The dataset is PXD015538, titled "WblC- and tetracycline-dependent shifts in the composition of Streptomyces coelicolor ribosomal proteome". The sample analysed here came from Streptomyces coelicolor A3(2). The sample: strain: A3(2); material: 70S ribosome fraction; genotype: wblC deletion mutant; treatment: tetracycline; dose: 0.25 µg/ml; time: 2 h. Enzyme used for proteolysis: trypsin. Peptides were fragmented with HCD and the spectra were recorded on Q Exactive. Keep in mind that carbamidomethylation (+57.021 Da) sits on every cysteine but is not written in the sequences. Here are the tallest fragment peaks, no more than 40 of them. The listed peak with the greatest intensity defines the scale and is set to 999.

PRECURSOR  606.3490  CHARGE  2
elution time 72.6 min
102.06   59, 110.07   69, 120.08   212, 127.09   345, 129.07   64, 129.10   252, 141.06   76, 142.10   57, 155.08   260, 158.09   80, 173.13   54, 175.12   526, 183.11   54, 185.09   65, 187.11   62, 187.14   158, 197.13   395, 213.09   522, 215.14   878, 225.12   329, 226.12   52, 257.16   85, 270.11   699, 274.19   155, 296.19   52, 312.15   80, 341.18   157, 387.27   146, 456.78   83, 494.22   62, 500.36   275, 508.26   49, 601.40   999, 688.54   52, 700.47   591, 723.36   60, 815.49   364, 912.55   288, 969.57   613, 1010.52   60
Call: ELGPDVTLLVR
Estimated probability: 99%
Alternative assignments: none
Modified residues: none
Calculated mass: 1210.6921 Da
Mass error: -7.2 ppm
Source protein: Glycosyl transferase (SCO2589, Q9RDJ7)
Residues: 568-578
Protein's organism: Streptomyces coelicolor
Neutral mass: 1210.683 Da
Stretches of unproven order: E1-L2
Fragment matches: a(1) = 102.06, int GP-CO = 127.09, int GP = 155.08, y(1)-NH3 = 158.09, y(1) = 175.12, int PD-CO = 185.09, int PD = 213.09, a(2) = 215.14, b(2)-H2O = 225.12, y(2)-NH3 = 257.16, int GPD = 270.11, y(2) = 274.19, int PDV = 312.15, y(3) = 387.27, y(8)++ = 456.78, b(5)-H2O = 494.22, y(4) = 500.36, y(5) = 601.40, y(6) = 700.47, y(7) = 815.49, y(8) = 912.55, y(9) = 969.57